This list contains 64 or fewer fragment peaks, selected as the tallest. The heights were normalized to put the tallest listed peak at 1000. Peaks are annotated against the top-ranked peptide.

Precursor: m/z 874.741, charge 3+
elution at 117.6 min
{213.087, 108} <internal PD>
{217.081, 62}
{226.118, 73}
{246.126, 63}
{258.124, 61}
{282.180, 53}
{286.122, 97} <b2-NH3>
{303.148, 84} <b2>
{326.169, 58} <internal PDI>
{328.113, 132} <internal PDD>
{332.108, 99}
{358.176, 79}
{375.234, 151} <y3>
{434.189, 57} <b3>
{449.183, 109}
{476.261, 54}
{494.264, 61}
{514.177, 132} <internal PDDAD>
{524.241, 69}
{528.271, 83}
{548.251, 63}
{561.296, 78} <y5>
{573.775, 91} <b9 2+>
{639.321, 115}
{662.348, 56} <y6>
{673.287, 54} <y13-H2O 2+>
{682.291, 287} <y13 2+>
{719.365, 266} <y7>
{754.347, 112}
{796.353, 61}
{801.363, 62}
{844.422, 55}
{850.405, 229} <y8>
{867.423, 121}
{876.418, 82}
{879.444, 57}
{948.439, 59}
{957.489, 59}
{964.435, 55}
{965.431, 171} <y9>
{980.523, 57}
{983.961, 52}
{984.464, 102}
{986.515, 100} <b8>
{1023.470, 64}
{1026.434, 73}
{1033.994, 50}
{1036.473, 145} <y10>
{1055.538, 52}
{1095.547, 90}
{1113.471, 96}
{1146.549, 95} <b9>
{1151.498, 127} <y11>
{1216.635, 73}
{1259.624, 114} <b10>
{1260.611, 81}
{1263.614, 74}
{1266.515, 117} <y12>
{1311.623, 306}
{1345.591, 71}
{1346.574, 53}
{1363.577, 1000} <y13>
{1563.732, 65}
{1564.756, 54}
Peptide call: [Carbamyl]-MKMKPDIVC[Carbamidomethyl]IPDDADMGTADSLR
Assignment confidence: confident, 99%
Molecular formula: C107H180N30O38S4; Theoretical neutral mass: 2621.1958 Da; From protein: Translation initiation factor eIF2B subunit gamma (EIF2B3, Q9NR50); Residues: 69-91; Species: Homo sapiens; Measured neutral mass: 2621.201 Da; Order taken from the database: M1-K2, K4-V8, A19-D20, S21-R23

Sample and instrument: Sample origin: Homo sapiens. The protease used was trypsin. Fragmentation: HCD.